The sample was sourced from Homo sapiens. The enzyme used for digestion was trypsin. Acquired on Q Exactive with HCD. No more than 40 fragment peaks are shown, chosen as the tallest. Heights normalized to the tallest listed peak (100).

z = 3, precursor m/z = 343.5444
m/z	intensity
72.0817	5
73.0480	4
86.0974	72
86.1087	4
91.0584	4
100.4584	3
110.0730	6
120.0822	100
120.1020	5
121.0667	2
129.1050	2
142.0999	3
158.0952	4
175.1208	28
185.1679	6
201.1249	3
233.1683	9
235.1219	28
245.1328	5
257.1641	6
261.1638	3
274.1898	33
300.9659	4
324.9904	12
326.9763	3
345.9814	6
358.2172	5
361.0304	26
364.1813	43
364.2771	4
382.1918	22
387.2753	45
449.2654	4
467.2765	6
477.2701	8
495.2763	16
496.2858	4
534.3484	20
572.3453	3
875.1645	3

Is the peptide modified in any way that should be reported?
Nope.

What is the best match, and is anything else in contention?
HPFIFLVR
Estimated confidence: 0.99
Also possible: n/a

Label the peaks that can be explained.
imm V (72.0817); imm L/I (86.0974); imm H (110.0730); imm F (120.0822); y1-NH3 (158.0952); y1 (175.1208); internal FI-CO (233.1683); b2 (235.1219); internal PF (245.1328); y2-NH3 (257.1641); internal FI (261.1638); y2 (274.1898); internal PFI (358.2172); b3-H2O (364.1813); b3 (382.1918); y3 (387.2753); b4-H2O (477.2701); b4 (495.2763); y4 (534.3484)

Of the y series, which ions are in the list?
y1, y2, y3 and y4.

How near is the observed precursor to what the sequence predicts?
The computed m/z is 343.5395; the error is therefore +14.2 ppm.